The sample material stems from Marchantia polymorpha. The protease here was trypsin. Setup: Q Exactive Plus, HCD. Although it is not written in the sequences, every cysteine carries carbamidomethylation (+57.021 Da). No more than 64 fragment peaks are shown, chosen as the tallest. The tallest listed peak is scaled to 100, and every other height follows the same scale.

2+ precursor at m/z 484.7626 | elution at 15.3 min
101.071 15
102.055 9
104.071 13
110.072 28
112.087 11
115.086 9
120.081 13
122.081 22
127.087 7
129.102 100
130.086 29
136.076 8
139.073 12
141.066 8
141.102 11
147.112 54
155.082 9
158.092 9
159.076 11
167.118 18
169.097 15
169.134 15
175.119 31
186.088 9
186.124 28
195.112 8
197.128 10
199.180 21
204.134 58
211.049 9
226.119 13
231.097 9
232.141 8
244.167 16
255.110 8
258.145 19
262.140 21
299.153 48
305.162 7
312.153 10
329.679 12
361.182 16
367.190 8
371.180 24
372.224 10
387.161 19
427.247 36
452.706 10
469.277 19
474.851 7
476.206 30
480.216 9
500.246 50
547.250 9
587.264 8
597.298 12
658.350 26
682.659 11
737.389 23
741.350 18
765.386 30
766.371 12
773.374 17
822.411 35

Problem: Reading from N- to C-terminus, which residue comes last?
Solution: K = lysine.

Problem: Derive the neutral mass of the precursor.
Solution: 967.511 Da, found by subtracting 1.00728 from the m/z and multiplying the difference by 2.

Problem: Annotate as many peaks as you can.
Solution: {"147.11": "y1 +K", "204.13": "y2 +G", "372.22": "y4 +PA", "469.28": "y5 +P", "427.25": "y8^2+ +RDL", "387.16": "b3 +DRD", "500.25": "b4 +L", "597.30": "b5 +P", "299.15": "b5^2+", "765.39": "b7 +PA", "822.41": "b8 +G", "129.10": "y1-18", "130.09": "y1-17", "186.12": "y2-18", "258.15": "y3-17", "255.11": "b2-17", "737.39": "a7", "226.12": "internal-PAG", "112.09": "R-17 immonium"}

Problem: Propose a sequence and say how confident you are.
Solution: DRDLPPAGK
How sure: 0.99

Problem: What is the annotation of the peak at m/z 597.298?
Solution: Assignment for m/z 597.298: b5, i.e. the first 5 residues (DRDLP), charge 1+.

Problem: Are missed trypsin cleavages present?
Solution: Missed sites: 1, after R2.

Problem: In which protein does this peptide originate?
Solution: Kinesin-like calmodulin-binding protein (AXG93_4225s1170, A0A176WSK4), residues 896 to 904.